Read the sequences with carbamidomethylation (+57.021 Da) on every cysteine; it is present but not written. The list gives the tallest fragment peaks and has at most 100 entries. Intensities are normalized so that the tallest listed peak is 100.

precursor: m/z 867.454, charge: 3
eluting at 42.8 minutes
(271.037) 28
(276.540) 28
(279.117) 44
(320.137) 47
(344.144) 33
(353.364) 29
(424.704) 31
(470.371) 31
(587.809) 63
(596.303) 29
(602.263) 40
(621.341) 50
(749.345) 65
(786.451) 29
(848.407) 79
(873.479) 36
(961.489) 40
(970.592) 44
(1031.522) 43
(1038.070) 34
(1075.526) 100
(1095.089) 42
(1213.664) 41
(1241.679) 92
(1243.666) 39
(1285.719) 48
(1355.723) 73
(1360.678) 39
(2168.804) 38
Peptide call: [Gln->pyro-Glu]-QHAPNAFVINVANPLDAMVFALHK
Confidence in the match: 90%
Alternatives: n/a
Formula: C120H182N32O31S
Share of listed intensity explained: 54%
Cleavages seen: 10 of 23
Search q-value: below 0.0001
Source protein: Malate dehydrogenase (mdh, Q6ZZC6)
Residues: 114-137
Organism: Myxococcus xanthus
Ions assigned: 320.14 (b3+) | 424.70 (b8++) | 587.81 (b11++) | 602.26 (b6+) | 621.34 (y11++) | 749.35 (b7+) | 848.41 (b8+) | 961.49 (b9+) | 1031.52 (y9+) | 1075.53 (b10+) | 1241.68 (y11+) | 1355.72 (y12+)

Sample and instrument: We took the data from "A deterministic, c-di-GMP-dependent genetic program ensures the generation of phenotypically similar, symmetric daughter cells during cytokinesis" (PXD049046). Species: Myxococcus xanthus. Cells with biotin 100 µM and cephalexin 35 µg/ml for 4 h; RIPA lysis, streptavidin bead enrichment, on-bead trypsin digest, C18 desalting; nanoLC C18 40 min gradient, Orbitrap Exploris 480, data-dependent acquisition. Conditions of this sample: material: cells; treatment: biotin 100 µM and cephalexin 35 µg/ml; time: 4 h; medium: 1% CTT liquid medium; extract: streptavidin enrichment of biotinylated proteins, on-bead tryptic digest. Peptides were generated by digestion with trypsin. Acquisition details: instrument Orbitrap Exploris 480, fragmentation HCD.